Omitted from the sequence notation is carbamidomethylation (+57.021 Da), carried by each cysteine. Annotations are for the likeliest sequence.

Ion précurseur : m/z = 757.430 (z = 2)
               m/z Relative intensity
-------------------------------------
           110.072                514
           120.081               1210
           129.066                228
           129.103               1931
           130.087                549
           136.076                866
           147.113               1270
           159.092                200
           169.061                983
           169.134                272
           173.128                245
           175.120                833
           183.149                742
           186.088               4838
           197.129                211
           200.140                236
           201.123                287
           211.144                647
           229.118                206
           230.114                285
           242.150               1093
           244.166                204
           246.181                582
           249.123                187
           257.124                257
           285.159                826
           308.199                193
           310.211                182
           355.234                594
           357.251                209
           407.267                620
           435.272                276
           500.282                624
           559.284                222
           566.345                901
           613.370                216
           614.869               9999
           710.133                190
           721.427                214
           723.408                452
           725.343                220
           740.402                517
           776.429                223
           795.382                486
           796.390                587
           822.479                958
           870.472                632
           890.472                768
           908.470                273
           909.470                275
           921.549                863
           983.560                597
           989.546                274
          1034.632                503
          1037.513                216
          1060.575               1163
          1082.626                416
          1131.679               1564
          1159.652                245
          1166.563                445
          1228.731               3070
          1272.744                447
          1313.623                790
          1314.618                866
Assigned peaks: y1 = 147.113; y2 = 246.181; y6 = 721.427; y7 = 822.479; y8 = 921.549; y9 = 1034.632; y10 = 1131.679; y10^2 = 566.345; y11 = 1228.731; y11^2 = 614.869; b2 = 186.088; b3 = 285.159; y1-H2O = 129.103; y1-NH3 = 130.087; b2-NH3 = 169.061; b10-H2O = 989.546; int(VP-CO) = 169.134; int(VT-CO) = 173.128; int(PL-CO) = 183.149; int(VP) = 197.129; int(VT) = 201.123; int(PL) = 211.144; int(PPL) = 308.199; int(PLV) = 310.211; int(VPPL) = 407.267; imm. F = 120.081
Candidate: GQVPPLVTTNFLVK with an M+1 precursor
Estimated probability: 90%
Mods: none | Formula: C71H117N17O19 | Theoretical neutral mass: 1511.8712 Da | Explained intensity: 67% | Bonds covered: 9 of 13 | Protein match: Protein transport protein Sec24C (SEC24C, P53992) | Position in protein: 351-364 | Measured neutral mass: 1512.845 Da (M+1 peak)

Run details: Biological source: Homo sapiens. The protein sample was treated with trypsin for digestion. The method of fragmentation was HCD.